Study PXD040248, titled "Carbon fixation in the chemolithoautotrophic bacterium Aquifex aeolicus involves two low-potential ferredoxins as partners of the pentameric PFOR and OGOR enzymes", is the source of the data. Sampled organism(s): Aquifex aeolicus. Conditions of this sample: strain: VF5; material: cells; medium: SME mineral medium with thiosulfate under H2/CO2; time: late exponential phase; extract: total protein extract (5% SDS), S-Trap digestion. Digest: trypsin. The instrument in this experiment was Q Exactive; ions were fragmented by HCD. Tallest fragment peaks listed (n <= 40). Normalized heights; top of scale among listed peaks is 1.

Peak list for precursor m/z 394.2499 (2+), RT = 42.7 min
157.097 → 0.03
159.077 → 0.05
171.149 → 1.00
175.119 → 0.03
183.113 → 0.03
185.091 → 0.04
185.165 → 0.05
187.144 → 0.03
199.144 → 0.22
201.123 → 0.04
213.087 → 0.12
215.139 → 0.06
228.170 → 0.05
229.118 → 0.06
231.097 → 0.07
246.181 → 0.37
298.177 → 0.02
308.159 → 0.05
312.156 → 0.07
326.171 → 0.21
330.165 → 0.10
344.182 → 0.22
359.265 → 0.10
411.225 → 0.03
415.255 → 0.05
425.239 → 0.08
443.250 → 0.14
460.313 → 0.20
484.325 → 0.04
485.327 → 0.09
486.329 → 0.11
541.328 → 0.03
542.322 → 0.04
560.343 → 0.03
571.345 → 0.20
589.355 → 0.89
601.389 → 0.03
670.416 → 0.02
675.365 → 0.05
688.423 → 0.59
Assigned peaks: 246.181 is y2; 359.265 is y3; 460.313 is y4; 589.355 is y5; 688.423 is y6; 199.144 is b2; 542.322 is b5; 228.170 is y2-H2O; 571.345 is y5-H2O; 670.416 is y6-H2O; 411.225 is b4-H2O; 171.149 is a2; 187.144 is internal-TI-CO; 201.123 is internal-VE-CO; 213.087 is internal-ET-H2O; 215.139 is internal-TI; 229.118 is internal-VE; 231.097 is internal-ET; 312.156 is internal-VET-H2O; 326.171 is internal-ETI-H2O; 330.165 is internal-VET; 344.182 is internal-ETI; 443.250 is internal-VETI
Putative peptide: VVETIVK
Match confidence: confident
Other candidates: none found
PTMs: none | Elemental formula: C36H66N8O11 | Mass error: +0.2 ppm | Protein: Nitrogen regulatory protein P-II (glnB, O66513) | Organism: Aquifex aeolicus | Residues whose order the peaks leave open: V6-K7